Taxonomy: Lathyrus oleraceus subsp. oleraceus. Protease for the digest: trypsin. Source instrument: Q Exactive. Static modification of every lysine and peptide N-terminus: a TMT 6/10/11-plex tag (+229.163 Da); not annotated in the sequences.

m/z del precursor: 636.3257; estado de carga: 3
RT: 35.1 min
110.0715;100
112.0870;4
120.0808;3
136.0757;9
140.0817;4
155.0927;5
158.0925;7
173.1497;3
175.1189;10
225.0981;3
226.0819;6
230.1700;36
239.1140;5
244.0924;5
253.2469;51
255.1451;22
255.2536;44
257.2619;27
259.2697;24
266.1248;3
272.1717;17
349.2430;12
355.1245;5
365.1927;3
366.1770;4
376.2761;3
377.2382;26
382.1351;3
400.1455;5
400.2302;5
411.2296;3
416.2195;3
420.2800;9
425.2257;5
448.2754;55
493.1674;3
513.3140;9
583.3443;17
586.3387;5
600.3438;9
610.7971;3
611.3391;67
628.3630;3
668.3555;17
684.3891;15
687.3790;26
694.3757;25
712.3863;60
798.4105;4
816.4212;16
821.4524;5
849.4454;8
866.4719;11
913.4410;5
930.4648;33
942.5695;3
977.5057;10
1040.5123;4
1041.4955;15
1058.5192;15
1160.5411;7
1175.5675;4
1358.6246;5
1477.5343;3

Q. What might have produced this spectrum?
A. FAYTHQNESSLQPR
Assignment confidence: 99%

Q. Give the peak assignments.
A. {"110.0715": "H immonium", "112.0870": "R-NH3 immonium", "120.0808": "F immonium", "136.0757": "Y immonium", "158.0925": "y1-NH3+", "175.1189": "y1+", "226.0819": "internal NE-H2O", "230.1700": "intact tag", "239.1140": "internal TH", "244.0924": "internal NE", "255.1451": "y2-NH3+", "266.1248": "internal HQ", "272.1717": "y2+", "349.2430": "a1+", "377.2382": "b1+", "400.2302": "y3+", "416.2195": "b5-H2O++", "420.2800": "a2+", "425.2257": "b5++", "448.2754": "b2+", "513.3140": "y4+", "583.3443": "a3+", "600.3438": "y5+", "610.7971": "b8++", "611.3391": "b3+", "684.3891": "a4+", "687.3790": "y6+", "694.3757": "b4-H2O+", "712.3863": "b4+", "798.4105": "y7-H2O+", "816.4212": "y7+", "821.4524": "a5+", "849.4454": "b5+", "913.4410": "y8-NH3+", "930.4648": "y8+", "977.5057": "b6+", "1040.5123": "y9-H2O+", "1041.4955": "y9-NH3+", "1058.5192": "y9+"}

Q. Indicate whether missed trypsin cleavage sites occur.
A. Zero.